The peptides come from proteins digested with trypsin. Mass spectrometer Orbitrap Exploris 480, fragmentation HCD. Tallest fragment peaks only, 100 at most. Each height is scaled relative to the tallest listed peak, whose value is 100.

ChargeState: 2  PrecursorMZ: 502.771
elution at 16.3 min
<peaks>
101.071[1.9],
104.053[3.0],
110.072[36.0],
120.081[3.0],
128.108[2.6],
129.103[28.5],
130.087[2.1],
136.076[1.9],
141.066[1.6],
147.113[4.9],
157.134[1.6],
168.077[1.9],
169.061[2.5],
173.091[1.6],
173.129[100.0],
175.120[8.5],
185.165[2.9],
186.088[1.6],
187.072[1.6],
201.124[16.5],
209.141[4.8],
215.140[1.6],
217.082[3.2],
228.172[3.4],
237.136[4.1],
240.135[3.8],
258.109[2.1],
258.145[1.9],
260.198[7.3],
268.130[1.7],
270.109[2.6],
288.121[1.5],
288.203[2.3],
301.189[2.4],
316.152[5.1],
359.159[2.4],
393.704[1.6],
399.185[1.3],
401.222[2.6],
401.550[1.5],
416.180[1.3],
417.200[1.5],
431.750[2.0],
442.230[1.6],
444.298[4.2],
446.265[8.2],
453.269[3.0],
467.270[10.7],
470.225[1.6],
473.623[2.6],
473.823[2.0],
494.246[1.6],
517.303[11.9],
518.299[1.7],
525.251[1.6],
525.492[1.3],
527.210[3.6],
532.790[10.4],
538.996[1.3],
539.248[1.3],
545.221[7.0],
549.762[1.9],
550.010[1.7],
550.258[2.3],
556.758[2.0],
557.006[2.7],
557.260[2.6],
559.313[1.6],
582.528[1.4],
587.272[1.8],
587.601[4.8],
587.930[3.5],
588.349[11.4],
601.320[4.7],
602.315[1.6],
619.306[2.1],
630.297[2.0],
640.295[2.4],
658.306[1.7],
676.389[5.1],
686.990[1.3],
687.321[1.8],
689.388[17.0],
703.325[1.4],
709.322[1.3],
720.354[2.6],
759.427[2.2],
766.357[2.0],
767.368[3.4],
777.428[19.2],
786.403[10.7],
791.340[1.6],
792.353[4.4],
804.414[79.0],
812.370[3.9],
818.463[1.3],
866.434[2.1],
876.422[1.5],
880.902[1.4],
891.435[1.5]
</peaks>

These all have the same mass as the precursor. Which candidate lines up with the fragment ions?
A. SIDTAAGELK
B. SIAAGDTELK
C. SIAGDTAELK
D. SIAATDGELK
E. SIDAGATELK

SIDTAAGELK (A). The matched b and y ions number 9 for A, 4 for B, 4 for C, 5 for D and 6 for E.

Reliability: 99%
Ions assigned: 147.11 y1, 260.20 y2, 446.27 y4, 517.30 y5, 689.39 y7, 804.41 y8, 201.12 b2, 316.15 b3, 417.20 b4, 129.10 y1-H2O, 130.09 y1-NH3, 786.40 y8-H2O, 393.70 y8-H2O++, 399.19 b4-H2O, 470.23 b5-H2O, 173.13 a2, 169.06 internal GE-H2O, 187.07 internal GE, 217.08 internal DT, 258.11 internal AGE, 270.11 internal DTA-H2O, 288.12 internal DTA, 359.16 internal DTAA